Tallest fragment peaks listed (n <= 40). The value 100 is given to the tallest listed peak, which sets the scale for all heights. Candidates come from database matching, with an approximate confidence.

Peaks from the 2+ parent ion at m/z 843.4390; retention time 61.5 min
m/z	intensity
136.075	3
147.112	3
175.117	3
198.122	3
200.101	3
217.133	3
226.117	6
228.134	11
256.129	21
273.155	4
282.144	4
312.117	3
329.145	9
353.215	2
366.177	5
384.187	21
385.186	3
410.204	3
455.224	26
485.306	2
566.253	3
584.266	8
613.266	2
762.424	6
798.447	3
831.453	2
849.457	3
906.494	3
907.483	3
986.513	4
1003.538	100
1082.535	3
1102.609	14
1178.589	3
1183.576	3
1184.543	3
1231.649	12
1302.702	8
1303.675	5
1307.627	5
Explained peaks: y1 = 175.117 | QA internal = 200.101 | a2 = 228.134 | b2 = 256.129 | QAE internal = 329.145 | b3-H2O = 366.177 | b3 = 384.187 | b4 = 455.224 | b5-H2O = 566.253 | b5 = 584.266 | y6 = 762.424 | y7-H2O = 831.453 | y7 = 849.457 | y8 = 906.494 | y9-NH3 = 986.513 | y9 = 1003.538 | y10 = 1102.609 | y11 = 1231.649
Proposed sequence: [Formyl]-QVQAEVPGSPIFVMR (confidence 90%)
Molecular formula: C75H120N20O22S
Calculated mass: 1684.8607 Da
Precursor error: +1.6 ppm
Bond coverage: 9 of 14
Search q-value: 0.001
Taxon: Mus musculus
Order not fixed by the main ion series: Q1-V2, P10-M14

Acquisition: Organism of origin: Mus musculus. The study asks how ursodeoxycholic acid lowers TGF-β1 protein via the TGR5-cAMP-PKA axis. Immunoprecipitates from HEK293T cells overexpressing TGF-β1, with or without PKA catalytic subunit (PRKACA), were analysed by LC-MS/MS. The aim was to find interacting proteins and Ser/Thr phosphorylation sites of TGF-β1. Sample details: strain: HEK293T; material: immunoprecipitate from cells. The sample was digested using trypsin. Acquisition: HCD on Orbitrap Fusion Lumos.